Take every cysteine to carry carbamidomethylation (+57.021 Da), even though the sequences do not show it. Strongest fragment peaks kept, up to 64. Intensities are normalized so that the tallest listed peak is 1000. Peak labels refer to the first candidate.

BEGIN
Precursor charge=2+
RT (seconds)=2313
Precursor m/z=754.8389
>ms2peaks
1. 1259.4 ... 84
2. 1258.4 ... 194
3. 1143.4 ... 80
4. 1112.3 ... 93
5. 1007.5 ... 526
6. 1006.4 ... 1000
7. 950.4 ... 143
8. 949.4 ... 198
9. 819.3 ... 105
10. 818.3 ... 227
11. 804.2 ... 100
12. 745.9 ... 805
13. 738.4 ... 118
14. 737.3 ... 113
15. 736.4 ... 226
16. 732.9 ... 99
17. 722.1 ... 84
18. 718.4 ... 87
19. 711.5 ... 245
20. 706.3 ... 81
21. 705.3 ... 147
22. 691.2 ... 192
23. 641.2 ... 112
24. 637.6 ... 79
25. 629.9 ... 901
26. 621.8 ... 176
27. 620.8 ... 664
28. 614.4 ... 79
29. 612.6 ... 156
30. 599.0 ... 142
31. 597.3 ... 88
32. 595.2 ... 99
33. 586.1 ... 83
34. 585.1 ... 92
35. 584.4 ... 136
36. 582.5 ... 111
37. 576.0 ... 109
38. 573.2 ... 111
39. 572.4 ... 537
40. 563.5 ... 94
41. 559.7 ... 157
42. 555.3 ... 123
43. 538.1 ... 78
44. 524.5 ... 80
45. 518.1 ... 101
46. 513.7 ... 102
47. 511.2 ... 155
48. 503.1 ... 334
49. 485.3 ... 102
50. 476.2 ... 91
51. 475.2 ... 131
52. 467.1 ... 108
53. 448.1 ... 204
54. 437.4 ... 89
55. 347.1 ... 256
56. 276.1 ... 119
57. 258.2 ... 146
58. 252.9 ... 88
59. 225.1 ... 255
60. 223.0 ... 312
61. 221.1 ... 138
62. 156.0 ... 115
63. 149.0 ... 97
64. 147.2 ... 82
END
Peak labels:
147.2: y1 +K
276.1: y2 +E
347.1: y3 +A
448.1: y4 +T
576.0: y5 +Q
705.3: y6 +E
818.3: y7 +L
949.4: y8 +M
1006.4: y9 +G
1143.4: y10 +H
572.4: y10 2+
1258.4: y11 +D
629.9: y11 2+
711.5: y12 2+ +Y
503.1: b4
691.2: b6 +GM
804.2: b7 +L
620.8: y11-H2O 2+
223.0: a2
475.2: a4 or y8 2+
745.9: precursor-H2O 2+
706.3: y6 13C
819.3: y7 13C
950.4: y8 13C
1007.5: y9 13C
1259.4: y11 13C
Best match: SYDHGMLEQTAEK (prob. 99%)
Modifications: none; Mass error: +1.3 ppm; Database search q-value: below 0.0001; Protein match: Small ribosomal subunit protein uS10 (rpsJ, D6GQ73); Measured neutral mass: 1507.663 Da

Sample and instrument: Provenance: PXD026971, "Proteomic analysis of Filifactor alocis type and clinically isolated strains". The sample was obtained from Filifactor alocis. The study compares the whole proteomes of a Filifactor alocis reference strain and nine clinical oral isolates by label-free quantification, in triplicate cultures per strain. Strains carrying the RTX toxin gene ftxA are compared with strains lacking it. Plate-grown cells (FAA, anaerobic, 3 days) suspended in PBS, digested with PreOmics iST kit; nano-LC C18 (EASY-Spray) 110 min gradient, Orbitrap Fusion DDA, HCD ion trap MS/MS; pooled reference sample for Progenesis label-free quantification. Sample details: material: cells; medium: fastidious anaerobe agar; time: 3 days; extract: tryptic digest (PreOmics iST). Digestion was done with trypsin. Run on Orbitrap Fusion, fragmented with HCD. Expect fragment mass errors of up to 0.5 m/z.